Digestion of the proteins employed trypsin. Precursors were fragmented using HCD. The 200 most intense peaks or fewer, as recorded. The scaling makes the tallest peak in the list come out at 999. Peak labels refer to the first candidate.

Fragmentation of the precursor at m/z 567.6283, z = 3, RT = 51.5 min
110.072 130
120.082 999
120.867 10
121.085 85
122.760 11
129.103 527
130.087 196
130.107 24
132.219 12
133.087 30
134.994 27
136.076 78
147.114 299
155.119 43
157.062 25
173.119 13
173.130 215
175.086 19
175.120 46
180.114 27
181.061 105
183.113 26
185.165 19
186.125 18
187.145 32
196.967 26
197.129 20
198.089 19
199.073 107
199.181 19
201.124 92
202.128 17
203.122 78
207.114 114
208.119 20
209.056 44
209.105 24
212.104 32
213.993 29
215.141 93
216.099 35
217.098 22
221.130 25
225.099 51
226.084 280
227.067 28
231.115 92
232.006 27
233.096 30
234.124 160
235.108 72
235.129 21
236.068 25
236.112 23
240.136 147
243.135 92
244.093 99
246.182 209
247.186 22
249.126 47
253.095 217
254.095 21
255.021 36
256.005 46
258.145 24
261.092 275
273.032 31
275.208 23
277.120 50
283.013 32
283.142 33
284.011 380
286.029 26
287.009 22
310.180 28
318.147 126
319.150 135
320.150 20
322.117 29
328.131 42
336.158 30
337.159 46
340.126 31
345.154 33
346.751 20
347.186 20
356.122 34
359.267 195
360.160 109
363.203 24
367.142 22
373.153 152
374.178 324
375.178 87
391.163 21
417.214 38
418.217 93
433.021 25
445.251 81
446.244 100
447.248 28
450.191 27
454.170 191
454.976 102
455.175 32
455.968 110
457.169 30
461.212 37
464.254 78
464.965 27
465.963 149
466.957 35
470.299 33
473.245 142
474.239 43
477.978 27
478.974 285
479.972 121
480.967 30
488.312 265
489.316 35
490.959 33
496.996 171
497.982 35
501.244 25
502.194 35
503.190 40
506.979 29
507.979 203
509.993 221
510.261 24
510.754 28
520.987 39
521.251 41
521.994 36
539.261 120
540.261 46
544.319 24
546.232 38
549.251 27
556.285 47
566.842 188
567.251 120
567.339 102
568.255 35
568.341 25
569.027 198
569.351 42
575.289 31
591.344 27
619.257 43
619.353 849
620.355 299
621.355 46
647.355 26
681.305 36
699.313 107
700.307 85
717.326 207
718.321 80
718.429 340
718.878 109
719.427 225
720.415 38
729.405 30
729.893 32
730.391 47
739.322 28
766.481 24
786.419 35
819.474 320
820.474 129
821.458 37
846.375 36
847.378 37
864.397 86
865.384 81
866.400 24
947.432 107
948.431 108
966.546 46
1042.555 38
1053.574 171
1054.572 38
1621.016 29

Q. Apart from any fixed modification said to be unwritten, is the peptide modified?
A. No modification to report.

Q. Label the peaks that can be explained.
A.
147.114 y1 +K
246.182 y2 +V
359.267 y3 +L
488.312 y4 +E
619.353 y5 +M
310.180 y5^2
718.429 y6 +V
819.474 y7 +T
966.546 y8 +F
1053.574 y9 +S
591.344 y10^2 +K
729.405 y12^2 +FE
786.419 y13^2 +N
244.093 b2 +EN
391.163 b3 +F
129.103 y1-H2O
130.087 y1-NH3
470.299 y4-H2O
647.355 y11-NH3^2
226.084 b2-H2O
227.067 b2-NH3
373.153 b3-H2O
502.194 b4-H2O
503.190 b4-NH3
717.326 b6-H2O
864.397 b7-H2O
865.384 b7-NH3
216.099 a2
318.147 int. SFT-H2O
336.158 int. SFT
360.160 int. VME
363.203 int. KSF
374.178 int. MEL
461.212 int. TVME
464.254 int. KSFT
473.245 int. VMEL
120.082 imm F
121.085 imm F+i
130.107 y1-H2O+i
247.186 y2+i
375.178 int. MEL+i
489.316 y4+i
620.355 y5+i
621.355 y5+2i
719.427 y6+i
820.474 y7+i
1054.572 y9+i

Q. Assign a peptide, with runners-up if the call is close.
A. ENFEKSFTVMELVK 0.99

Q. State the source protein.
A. Endoribonuclease LACTB2 (LACTB2, Q53H82), residues 230 to 243.

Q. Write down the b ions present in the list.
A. b2 and b3.